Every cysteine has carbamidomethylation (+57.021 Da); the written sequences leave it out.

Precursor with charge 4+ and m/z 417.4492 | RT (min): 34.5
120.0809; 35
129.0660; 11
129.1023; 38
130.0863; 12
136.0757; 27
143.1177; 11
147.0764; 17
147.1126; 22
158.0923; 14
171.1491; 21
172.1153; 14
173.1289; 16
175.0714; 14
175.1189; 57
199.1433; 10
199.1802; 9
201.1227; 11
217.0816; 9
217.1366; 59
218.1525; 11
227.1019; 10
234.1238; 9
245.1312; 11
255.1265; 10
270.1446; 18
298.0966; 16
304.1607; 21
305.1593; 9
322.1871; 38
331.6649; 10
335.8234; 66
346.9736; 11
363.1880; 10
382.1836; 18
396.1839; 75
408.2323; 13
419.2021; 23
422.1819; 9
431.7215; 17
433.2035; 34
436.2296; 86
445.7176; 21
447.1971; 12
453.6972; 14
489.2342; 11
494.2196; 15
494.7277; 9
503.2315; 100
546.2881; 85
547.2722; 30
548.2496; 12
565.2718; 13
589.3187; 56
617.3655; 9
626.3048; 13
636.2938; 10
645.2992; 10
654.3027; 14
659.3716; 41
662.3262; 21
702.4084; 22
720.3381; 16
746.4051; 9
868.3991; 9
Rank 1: HCDKLHVDPENFR, 99%
Mods: only the fixed ones
Calculated mass: 1665.7682 Da
Precursor mass error: -0.3 ppm
Cleavages seen: 9 of 12
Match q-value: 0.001
Measured neutral mass: 1665.768 Da
Interpreted peaks: 120.08 -> Imm-F; 158.09 -> y1-NH3; 175.12 -> y1; 227.10 -> internal PE; 298.10 -> b2; 305.16 -> y2-NH3; 322.19 -> y2; 331.66 -> y5++; 335.82 -> b8+++; 396.18 -> b6++; 419.20 -> y3-NH3; 436.23 -> y3; 445.72 -> b7++; 503.23 -> b8++; 548.25 -> y4-NH3; 565.27 -> y4; 626.30 -> a5; 636.29 -> b5-H2O; 645.30 -> y5-NH3; 654.30 -> b5; 662.33 -> y5

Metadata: Organism(s): Homo sapiens. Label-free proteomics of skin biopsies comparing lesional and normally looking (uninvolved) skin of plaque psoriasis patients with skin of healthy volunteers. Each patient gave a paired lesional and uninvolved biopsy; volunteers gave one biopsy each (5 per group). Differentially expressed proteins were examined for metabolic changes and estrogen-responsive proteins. Recorded for this sample: material: healthy skin; clinical group: healthy volunteer. The proteins were cleaved with trypsin. Instrument used: Q Exactive. Fragmentation used: HCD.